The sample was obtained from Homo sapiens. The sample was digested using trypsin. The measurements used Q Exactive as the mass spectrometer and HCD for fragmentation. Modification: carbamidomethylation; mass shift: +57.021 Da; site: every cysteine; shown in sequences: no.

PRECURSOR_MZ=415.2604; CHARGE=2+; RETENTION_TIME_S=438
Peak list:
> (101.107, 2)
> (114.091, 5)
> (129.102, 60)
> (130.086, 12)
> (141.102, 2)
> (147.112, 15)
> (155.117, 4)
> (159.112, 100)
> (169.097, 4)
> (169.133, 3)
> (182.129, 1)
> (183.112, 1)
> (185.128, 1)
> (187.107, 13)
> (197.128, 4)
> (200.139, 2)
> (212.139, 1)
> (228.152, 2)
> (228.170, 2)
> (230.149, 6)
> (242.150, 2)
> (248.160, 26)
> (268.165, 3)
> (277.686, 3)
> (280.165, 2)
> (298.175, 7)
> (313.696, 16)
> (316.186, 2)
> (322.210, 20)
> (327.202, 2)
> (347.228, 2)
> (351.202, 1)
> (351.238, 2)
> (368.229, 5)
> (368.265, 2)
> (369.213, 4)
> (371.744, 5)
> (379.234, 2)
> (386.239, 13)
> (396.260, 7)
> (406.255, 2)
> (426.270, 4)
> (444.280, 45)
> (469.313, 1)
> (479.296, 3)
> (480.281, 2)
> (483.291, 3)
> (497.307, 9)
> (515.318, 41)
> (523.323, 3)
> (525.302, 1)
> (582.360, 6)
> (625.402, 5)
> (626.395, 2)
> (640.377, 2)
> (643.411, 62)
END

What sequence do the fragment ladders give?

Neutral mass 828.506 Da (precursor m/z 415.2604, 2+).

Reading the y ions from the C-terminus, with water plus a proton (19.018) as the start:
y1 147.112: +128.094 = K
y2 248.160: +101.048 = T
y3 347.228: +99.068 = V
y4 444.280: +97.052 = P
y5 515.318: +71.038 = A
y6 643.411: +128.093 = K
End of the y ladder to MH+: 186.10 = maybe S + V; order not shown

Here is the b series, read from the N-terminus and starting from a proton (1.007):
b2 187.107: +186.100 = maybe S + V; order not shown
b4 386.239: +199.132 = maybe A + K; order not shown
b5 483.291: +97.052 = P
b6 582.360: +99.069 = V
The last b ion falls 229.14 short of MH+ minus water, which corresponds to maybe K + T; order not shown

So far the sequence reads <186.100>KAPVTK, with masses in place of the unread parts.

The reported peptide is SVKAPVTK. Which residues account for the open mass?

Gap 186.100 -> SV (186.100)
Peptide mass: 828.507 Da (calculated).

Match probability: 99%
Peak assignments: 159.112 [a2], 643.411 [y6], 129.102 [y1-H2O], 444.280 [y4], 515.318 [y5], 248.160 [y2], 322.210 [y6 2+], 313.696 [y6-NH3 2+], 147.112 [y1], 187.107 [b2], 386.239 [b4], 130.086 [y1-NH3], 497.307 [y5-H2O], 298.175 [b3-NH3], 396.260 [VKAP internal], 230.149 [y2-H2O], 582.360 [b6], 625.402 [y6-H2O], 371.744 [y7 2+], 368.229 [b4-H2O], 369.213 [b4-NH3], 169.097 [b2-H2O], 197.128 [PV internal], 426.270 [y4-H2O], 483.291 [b5], 268.165 [APV internal], 169.133 [PV-CO internal], 347.228 [y3], 101.107 [imm(K)], 200.139 [KA internal], 242.150 [b5 2+], 228.170 [VK internal], 406.255 [precursor-H2O 2+]